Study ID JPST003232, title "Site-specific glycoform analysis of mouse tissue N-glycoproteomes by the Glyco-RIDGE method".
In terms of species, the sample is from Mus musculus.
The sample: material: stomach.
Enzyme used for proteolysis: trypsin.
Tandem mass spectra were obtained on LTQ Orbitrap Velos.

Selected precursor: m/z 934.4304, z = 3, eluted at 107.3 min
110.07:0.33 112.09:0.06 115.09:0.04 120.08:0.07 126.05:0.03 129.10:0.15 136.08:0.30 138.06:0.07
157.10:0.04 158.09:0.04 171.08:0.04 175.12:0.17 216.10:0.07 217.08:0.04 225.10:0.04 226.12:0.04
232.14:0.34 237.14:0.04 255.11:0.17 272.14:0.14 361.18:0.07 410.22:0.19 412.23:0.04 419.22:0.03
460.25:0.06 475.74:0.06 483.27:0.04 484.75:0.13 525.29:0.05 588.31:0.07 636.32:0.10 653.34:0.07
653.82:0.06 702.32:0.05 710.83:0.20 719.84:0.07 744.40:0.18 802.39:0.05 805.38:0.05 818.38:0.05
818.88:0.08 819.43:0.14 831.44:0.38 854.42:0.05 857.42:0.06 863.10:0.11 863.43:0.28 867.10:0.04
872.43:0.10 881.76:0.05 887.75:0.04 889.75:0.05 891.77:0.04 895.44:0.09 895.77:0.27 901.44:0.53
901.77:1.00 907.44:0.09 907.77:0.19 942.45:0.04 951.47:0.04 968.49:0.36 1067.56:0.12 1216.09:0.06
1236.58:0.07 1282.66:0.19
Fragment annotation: 175.12 y1 +R, 232.14 y2 +G, 361.18 y3 +E, 460.25 y4 +V, 588.31 y5 +Q, 744.40 y7 +GV, 831.44 y8 +S, 968.49 y9 +H, 484.75 y9(2+), 1067.56 y10 +V, 1282.66 y12 +SQ, 942.45 y18(2+), 272.14 b2 +DR, 525.29 b4 +PR, 158.09 y1-17, 951.47 y9-17, 475.74 y9-18(2+), 1216.09 y23-98(2+), 255.11 b2-17, 636.32 b5-17, 819.43 b7-98, 410.22 b7-98(2+), 710.83 b13-98(2+), 818.38 b15-98(2+), 901.44 prec-98(3+), 129.10 int GV-28, 157.10 int GV, 216.10 int SQ, 225.10 int HS, 226.12 int QP, 237.14 int VH, 110.07 imm(H), 112.09 imm(R-17), 818.88 b15-98(2+) isotope, 901.77 prec-98(3+) isotope
Candidate: DRPRQPS(+79.97)PSQSSDSQVHSGVQVEGR as its M+1 isotope 98%
Mods: phosphorylation on S7
Formula: C109H179N40O45P
Calculated monoisotopic mass: 2799.2686 Da
Intensity explained: 69%
Precursor neutral mass: 2800.269 Da (M+1 peak)